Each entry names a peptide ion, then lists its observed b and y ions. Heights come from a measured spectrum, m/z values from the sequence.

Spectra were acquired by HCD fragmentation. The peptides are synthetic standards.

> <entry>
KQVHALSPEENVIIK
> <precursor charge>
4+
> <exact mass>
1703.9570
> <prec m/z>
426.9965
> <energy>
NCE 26
Ion m/z|I|label
147.113|36|y1
187.144|3|y3^2+
236.678|3|y4^2+
247.148|3|b4^2+
260.197|42|y2
282.666|4|b5^2+
293.700|2|y5^2+
330.850|2|b9^3+
339.208|11|b6^2+
356.229|3|b3
373.281|61|y3
382.724|100|b7^2+
422.742|10|y7^2+
431.251|28|b8^2+
444.902|1|b12^3+
472.349|22|y4
493.288|7|b4
495.772|56|b9^2+
526.295|8|y14^3+
560.293|35|b10^2+
564.325|5|b5
586.392|26|y5
617.315|35|b11^2+
666.849|7|b12^2+
677.409|11|b6
715.435|16|y6
764.441|19|b7
990.537|2|b9
1119.579|1|b10
END

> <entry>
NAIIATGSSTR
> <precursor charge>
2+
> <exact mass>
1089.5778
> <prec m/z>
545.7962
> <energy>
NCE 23
Ion m/z|I|label
186.087|33|b2
299.171|100|b3
363.199|2|y3
396.714|2|y8^2+
412.255|21|b4
450.231|4|y4
453.256|10|y9^2+
483.293|7|b5
507.252|19|y5
584.340|4|b6
608.300|23|y6
679.337|56|y7
792.421|81|y8
905.505|15|y9
END

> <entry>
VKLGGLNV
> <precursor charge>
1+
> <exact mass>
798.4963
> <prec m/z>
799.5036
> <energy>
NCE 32
Ion m/z|I|label
228.171|37|b2
232.129|51|y2
341.255|31|b3
345.213|6|y3
398.276|14|b4
402.235|5|y4
455.298|19|b5
459.256|15|y5
568.382|72|b6
572.340|62|y6
682.425|55|b7
700.435|100|y7
END

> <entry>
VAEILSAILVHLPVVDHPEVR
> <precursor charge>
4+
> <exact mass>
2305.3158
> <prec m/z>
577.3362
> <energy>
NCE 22
Ion m/z|I|label
171.113|28|b2
300.155|14|b3
413.239|9|b4
503.956|2|y13^3+
524.283|2|y9^2+
526.324|5|b5
541.651|5|y14^3+
565.330|9|y15^3+
580.825|2|y10^2+
594.340|47|y16^3+
632.035|67|y17^3+
649.354|7|y11^2+
669.730|42|y18^3+
698.888|5|y12^2+
712.744|100|y19^3+
736.423|42|y20^3+
755.430|5|y13^2+
811.972|2|y14^2+
891.007|7|y16^2+
947.549|5|y17^2+
END

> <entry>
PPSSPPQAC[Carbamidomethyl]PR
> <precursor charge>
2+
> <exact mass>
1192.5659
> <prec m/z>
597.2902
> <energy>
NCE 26
Ion m/z|I|label
195.113|7|b2
272.172|4|y2
282.145|8|b3
364.679|1|y6^2+
369.177|30|b4
413.205|41|y7^2+
456.721|10|y8^2+
500.237|1|y9^2+
503.239|1|y4
548.764|100|y10^2+
631.298|1|y5
691.341|1|b7
728.351|14|y6
762.378|1|b8
825.404|48|y7
912.436|13|y8
922.409|4|b9
999.468|24|y9
1096.520|19|y10
END

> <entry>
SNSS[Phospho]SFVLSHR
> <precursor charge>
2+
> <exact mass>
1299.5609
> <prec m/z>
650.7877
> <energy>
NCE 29
Ion m/z|I|label
175.119|23|y1
202.082|58|b2
289.114|12|b3
312.178|21|y2
379.719|2|y6^2+
399.210|86|y3
423.235|5|y7^2+
506.734|3|y8^2+
512.294|100|y4
550.250|9|y9^2+
611.362|72|y5
690.213|2|b6
758.431|41|y6
789.281|3|b7
845.463|36|y7
1012.461|10|y8
1099.493|8|y9
END

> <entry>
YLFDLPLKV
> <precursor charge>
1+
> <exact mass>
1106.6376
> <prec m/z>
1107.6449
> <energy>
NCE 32
Ion m/z|I|label
246.181|46|y2
277.155|30|b2
359.265|6|y3
424.223|5|b3
456.318|100|y4
539.250|39|b4
569.402|24|y5
652.334|10|b5
684.429|4|y6
749.387|11|b6
831.497|5|y7
862.471|3|b7
944.582|2|y8
990.566|3|b8
END

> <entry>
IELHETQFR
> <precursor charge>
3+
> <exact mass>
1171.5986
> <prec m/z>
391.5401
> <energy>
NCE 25
Ion m/z|I|label
175.119|6|y1
243.134|10|b2
247.142|1|b4^2+
311.663|1|b5^2+
322.187|9|y2
362.187|10|b6^2+
409.201|100|y6^2+
450.246|9|y3
465.743|45|y7^2+
493.277|2|b4
530.265|69|y8^2+
551.294|26|y4
680.336|41|y5
817.395|10|y6
END

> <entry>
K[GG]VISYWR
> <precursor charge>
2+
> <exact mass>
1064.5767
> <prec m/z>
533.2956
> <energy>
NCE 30
Ion m/z|I|label
175.119|6|y1
342.214|11|b2
361.198|6|y2
455.298|9|b3
524.262|8|y3
542.330|1|b4
611.294|42|y4
705.393|1|b5
724.378|100|y5
823.446|20|y6
END

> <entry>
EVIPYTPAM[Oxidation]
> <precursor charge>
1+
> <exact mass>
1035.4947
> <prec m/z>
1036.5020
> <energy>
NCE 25
Ion m/z|I|label
166.053|4|y1
229.118|3|b2
237.090|3|y2
334.143|100|y3
342.202|3|b3
435.191|28|y4
439.255|2|b4
602.318|2|b5
695.307|97|y6
703.366|21|b6
808.391|10|y7
871.456|1|b8
END

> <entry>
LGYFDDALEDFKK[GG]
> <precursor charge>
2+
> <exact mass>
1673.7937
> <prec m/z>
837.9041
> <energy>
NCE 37
Ion m/z|I|label
171.113|15|b2
261.156|71|y1
334.176|29|b3
389.251|100|y2
536.319|76|y3
596.271|6|b5
651.346|40|y4
711.298|2|b6
780.389|32|y5
782.336|3|b7
893.473|24|y6
964.510|16|y7
1079.537|16|y8
1194.564|20|y9
1341.632|10|y10
1561.717|2|y12
END

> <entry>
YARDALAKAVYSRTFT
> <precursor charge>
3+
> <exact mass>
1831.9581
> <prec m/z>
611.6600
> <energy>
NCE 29
Ion m/z|I|label
120.066|7|y1
235.108|1|b2
267.134|1|y2
345.682|1|b6^2+
387.693|1|y6^2+
391.209|2|b3
437.227|1|y7^2+
445.248|15|b8^2+
480.767|83|b9^2+
506.236|7|b4
524.283|5|y4
530.301|32|b10^2+
536.793|17|y9^2+
572.311|11|y10^2+
577.273|10|b5
611.315|35|y5
655.349|2|b12^2+
664.372|4|y12^2+
690.357|35|b6
733.399|21|b13^2+
761.394|94|b7
774.378|100|y6
783.923|2|b14^2+
857.457|6|b15^2+
873.446|65|y7
889.489|20|b8
944.484|72|y8
960.526|2|b9
1072.579|6|y9
END

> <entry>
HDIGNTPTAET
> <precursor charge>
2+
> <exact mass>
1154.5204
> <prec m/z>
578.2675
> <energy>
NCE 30
Ion m/z|I|label
120.066|65|y1
249.108|10|y2
253.093|22|b2
319.648|11|b6^2+
366.177|12|b3
368.175|8|b7^2+
418.698|11|b8^2+
518.246|28|y5
537.242|48|b5
638.289|100|b6
735.342|8|b7
836.390|31|b8
907.427|39|b9
1036.469|20|b10
END